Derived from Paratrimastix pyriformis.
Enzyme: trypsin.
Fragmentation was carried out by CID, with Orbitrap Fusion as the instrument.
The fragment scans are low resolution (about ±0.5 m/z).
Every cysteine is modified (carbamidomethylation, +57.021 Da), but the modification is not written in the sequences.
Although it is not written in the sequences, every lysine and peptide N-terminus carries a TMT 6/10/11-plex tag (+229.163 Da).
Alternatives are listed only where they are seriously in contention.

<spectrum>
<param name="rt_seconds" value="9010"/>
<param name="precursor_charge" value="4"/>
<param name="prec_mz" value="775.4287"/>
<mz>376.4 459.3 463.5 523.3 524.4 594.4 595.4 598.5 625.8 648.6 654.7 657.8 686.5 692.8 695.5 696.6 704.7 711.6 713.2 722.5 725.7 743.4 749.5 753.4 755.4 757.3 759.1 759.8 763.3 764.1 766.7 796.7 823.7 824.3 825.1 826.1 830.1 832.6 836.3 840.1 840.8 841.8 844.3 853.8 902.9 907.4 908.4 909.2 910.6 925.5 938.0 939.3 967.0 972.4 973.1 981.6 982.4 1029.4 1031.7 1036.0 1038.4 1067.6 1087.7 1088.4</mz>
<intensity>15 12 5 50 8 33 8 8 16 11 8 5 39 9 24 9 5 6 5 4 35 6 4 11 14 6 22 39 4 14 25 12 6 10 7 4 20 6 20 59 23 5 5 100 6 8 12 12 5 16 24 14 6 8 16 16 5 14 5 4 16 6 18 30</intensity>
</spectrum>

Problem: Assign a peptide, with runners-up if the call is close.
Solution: {"MGIIVLLDEHAEQPVSLVTETAM[Oxidation]K": "99%"}

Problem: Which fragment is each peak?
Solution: 376.4 y1; 463.5 y6++; 523.3 y2; 524.4 y2 isotope; 594.4 y3; 595.4 y3 isotope; 695.5 y4; 696.6 y4 isotope; 743.4 b5; 925.5 y6; 938.0 b15++; 981.6 b16++; 1038.4 b17++; 1087.7 b18++

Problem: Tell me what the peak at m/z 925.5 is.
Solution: m/z 925.5 is due to y6, that is, the last 6 residues (TETAMK), charge 1+.